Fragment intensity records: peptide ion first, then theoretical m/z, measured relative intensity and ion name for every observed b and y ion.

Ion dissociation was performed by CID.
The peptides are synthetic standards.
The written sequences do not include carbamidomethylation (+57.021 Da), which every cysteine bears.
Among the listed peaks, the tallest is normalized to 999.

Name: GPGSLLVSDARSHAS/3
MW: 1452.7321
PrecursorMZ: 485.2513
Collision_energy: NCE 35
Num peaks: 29
155.081 60 b2
177.087 30 y2
201.093 20 y4 2+
212.103 60 b3
299.135 90 b4
314.146 10 y3
314.662 739 y6 2+
372.175 50 y7 2+
401.178 20 y4
412.219 140 b5
415.691 100 y8 2+
465.225 420 y9 2+
521.767 519 y10 2+
525.303 60 b6
557.279 10 y5
570.804 30 b12 2+
578.309 410 y11 2+
621.826 180 y12 2+
624.372 30 b7
628.316 80 y6
639.333 90 b13 2+
650.336 999 y13 2+
674.852 60 b14 2+
698.863 20 y14 2+
711.404 10 b8
743.343 20 y7
826.430 150 b9
830.375 80 y8
929.444 20 y9

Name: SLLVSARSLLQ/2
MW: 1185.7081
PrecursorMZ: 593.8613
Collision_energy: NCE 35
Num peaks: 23
201.123 50 b2
260.160 130 y2
314.207 80 b3
364.227 10 b7 2+
373.245 20 y3
413.276 70 b4
437.261 60 y8 2+
460.277 50 y4
464.285 100 b9 2+
493.803 80 y9 2+
500.308 60 b5
520.827 460 b10 2+
550.345 120 y10 2+
571.345 999 b6
616.378 30 y5
687.415 40 y6
727.446 120 b7
774.447 120 y7
814.478 30 b8
873.515 80 y8
927.562 380 b9
986.599 30 y9
1040.646 579 b10

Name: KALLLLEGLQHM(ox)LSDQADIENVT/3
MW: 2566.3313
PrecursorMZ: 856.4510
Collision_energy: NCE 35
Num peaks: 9
738.934 167 b13 2+
782.450 167 b14 2+
903.993 167 b16 2+
939.511 333 b17 2+
997.025 500 b18 2+
1053.567 916 b19 2+
1118.088 666 b20 2+
1175.110 999 b21 2+
1224.644 83 b22 2+

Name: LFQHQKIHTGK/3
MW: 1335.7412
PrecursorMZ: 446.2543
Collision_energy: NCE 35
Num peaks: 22
147.113 32 y1
204.134 32 y2
221.624 48 y4 2+
261.160 258 b2
278.166 32 y5 2+
305.182 129 y3
342.214 48 y6 2+
389.218 129 b3
391.719 97 b6 2+
406.243 177 y7 2+
474.772 548 y8 2+
516.791 274 b8 2+
526.277 113 b4
538.802 596 y9 2+
555.325 193 y5
567.314 64 b9 2+
595.825 387 b10 2+
612.336 999 y10 2+
654.336 32 b5
683.420 48 y6
782.431 48 b6
811.478 32 y7

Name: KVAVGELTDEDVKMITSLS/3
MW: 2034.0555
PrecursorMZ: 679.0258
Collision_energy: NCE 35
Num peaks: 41
219.134 36 y2
228.171 12 b2
306.166 36 y3
390.220 24 y7 2+
398.276 24 b4
399.740 12 b8 2+
407.214 131 y4
439.754 12 y8 2+
455.298 24 b5
457.253 12 b9 2+
497.268 24 y9 2+
520.298 48 y5
521.774 36 b10 2+
561.789 107 y10 2+
579.288 71 b11 2+
584.340 83 b6
619.303 48 y11 2+
628.822 166 b12 2+
651.338 928 y6
669.826 833 y12 2+
692.870 36 b13 2+
697.424 59 b7
726.369 59 y13 2+
758.390 95 b14 2+
779.433 36 y7
790.890 12 y14 2+
798.472 24 b8
814.932 856 b15 2+
819.401 36 y15 2+
865.456 309 b16 2+
868.935 36 y16 2+
878.502 24 y8
904.453 59 y17 2+
908.972 999 b17 2+
913.499 71 b9
953.988 83 y18 2+
965.514 773 b18 2+
993.529 12 y9
1042.542 24 b10
1157.568 24 b11
1256.637 48 b12

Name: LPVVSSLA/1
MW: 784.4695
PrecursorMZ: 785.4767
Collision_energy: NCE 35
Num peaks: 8
310.213 74 b3
409.281 266 b4
476.271 149 y5
496.313 159 b5
575.340 21 y6
583.345 606 b6
672.393 85 y7
696.429 999 b7